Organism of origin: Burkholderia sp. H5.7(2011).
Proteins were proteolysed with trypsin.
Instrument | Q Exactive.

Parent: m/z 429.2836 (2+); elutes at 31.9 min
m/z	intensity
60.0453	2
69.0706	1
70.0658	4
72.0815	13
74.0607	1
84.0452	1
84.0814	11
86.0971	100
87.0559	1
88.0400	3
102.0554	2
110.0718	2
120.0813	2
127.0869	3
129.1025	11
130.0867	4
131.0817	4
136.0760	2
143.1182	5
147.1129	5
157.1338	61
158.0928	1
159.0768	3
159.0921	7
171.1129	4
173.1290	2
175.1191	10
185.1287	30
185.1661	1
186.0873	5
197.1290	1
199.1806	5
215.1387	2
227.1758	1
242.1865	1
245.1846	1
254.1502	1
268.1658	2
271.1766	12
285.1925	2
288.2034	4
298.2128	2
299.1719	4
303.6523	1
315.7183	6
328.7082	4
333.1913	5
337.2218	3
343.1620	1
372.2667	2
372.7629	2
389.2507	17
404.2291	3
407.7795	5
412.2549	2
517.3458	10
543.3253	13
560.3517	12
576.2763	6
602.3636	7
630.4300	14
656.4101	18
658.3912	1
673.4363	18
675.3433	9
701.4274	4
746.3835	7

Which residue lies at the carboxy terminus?
That is arginine (R).

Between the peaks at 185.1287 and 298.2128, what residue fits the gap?
The distance between the peaks is 113.0841, which fits the residue mass of leucine or isoleucine (L/I), 113.0841.

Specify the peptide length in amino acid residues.
It contains 7 residues.

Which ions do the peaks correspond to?
86.0971 [imm. L/I], 157.1338 [a2+], 185.1287 [b2+], 673.4363 [y5+], 656.4101 [y5-NH3+], 389.2507 [y3+], 543.3253 [y4-NH3+], 560.3517 [y4+], 271.1766 [y2-NH3+], 175.1191 [y1+], 199.1806 [internal LL-CO], 328.7082 [y5-NH3++], 288.2034 [y2+], 337.2218 [y5++], 215.1387 [internal TL], 285.1925 [internal LK[+43.0058]], 298.2128 [b3+], 227.1758 [internal LL], 197.1290 [internal TL-H2O], 74.0607 [imm. T], 158.0928 [y1-NH3+]

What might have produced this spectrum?
ALLK[+43.0058]TLR (0.90)

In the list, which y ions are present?
y1, y2, y3, y4 and y5.